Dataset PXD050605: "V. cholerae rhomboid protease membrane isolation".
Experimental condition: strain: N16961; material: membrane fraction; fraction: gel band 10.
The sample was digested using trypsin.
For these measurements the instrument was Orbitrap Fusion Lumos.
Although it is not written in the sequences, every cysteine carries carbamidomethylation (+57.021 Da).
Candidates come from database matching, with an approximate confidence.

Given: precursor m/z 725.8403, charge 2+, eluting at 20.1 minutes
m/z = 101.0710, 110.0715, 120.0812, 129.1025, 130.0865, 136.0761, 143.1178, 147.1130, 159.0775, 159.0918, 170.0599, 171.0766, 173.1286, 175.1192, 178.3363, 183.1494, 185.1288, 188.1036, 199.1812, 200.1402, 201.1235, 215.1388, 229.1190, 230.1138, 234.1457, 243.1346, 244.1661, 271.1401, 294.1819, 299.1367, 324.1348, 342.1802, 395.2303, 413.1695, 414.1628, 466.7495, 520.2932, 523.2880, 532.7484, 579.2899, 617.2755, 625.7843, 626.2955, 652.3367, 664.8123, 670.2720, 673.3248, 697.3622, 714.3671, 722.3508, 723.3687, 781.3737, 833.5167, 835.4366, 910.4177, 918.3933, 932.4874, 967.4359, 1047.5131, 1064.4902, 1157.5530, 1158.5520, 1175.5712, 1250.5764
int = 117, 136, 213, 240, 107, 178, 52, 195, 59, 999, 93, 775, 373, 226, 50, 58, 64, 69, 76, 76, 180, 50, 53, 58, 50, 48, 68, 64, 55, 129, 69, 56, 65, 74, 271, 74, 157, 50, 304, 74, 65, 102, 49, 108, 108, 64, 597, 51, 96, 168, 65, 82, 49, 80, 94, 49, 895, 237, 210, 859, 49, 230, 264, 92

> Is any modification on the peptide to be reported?
The answer is no.

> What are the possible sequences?
TVWPGEEEQTFK, high

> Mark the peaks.
147.1130,y1
294.1819,y2
395.2303,y3
523.2880,y4
652.3367,y5
781.3737,y6
910.4177,y7
967.4359,y8
1064.4902,y9
532.7484,y9 2+
1250.5764,y10
625.7843,y10 2+
201.1235,b2
129.1025,y1-H2O
130.0865,y1-NH3
617.2755,y10-NH3 2+
173.1286,a2
413.1695,int PGEE
670.2720,int PGEEEQ
101.0710,Imm-Q
120.0812,Imm-F
159.0918,Imm-W

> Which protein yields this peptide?
Methyl-accepting chemotaxis protein (VC_1313, Q9KSE4), residues 105 to 116.